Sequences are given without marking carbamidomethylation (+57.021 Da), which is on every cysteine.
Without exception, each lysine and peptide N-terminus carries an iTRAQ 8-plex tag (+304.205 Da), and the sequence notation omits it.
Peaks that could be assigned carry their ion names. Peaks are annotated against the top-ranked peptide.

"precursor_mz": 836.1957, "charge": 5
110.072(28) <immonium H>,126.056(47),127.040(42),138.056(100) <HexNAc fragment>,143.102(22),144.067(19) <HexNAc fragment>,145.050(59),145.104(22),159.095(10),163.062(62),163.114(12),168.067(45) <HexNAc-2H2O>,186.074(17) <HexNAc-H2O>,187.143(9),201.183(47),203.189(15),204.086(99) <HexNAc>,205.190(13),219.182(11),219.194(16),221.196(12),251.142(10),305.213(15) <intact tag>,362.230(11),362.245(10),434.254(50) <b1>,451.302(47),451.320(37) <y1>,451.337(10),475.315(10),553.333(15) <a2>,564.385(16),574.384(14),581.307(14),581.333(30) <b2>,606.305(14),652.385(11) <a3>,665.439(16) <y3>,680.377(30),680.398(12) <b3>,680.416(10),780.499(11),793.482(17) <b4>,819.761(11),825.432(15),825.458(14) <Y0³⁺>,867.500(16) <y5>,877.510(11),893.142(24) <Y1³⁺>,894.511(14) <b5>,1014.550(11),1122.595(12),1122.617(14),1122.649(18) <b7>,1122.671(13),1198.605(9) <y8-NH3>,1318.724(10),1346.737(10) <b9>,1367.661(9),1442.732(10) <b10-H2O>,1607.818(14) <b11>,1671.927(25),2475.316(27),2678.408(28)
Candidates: {"EFVLTLDHSNFSDTIK carrying about 1703 Da of N-glycan of unsettled composition": "strong, 90%"}
Observed mass: 4175.942 Da

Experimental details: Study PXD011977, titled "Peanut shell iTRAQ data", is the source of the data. Organism: Arachis hypogaea. Sample details: run type: fraction series; material: shell; extract: high-pH reversed-phase peptide fraction; itraq channels: mixed treatment conditions. The digest was prepared with trypsin. The spectra were recorded on TripleTOF 5600.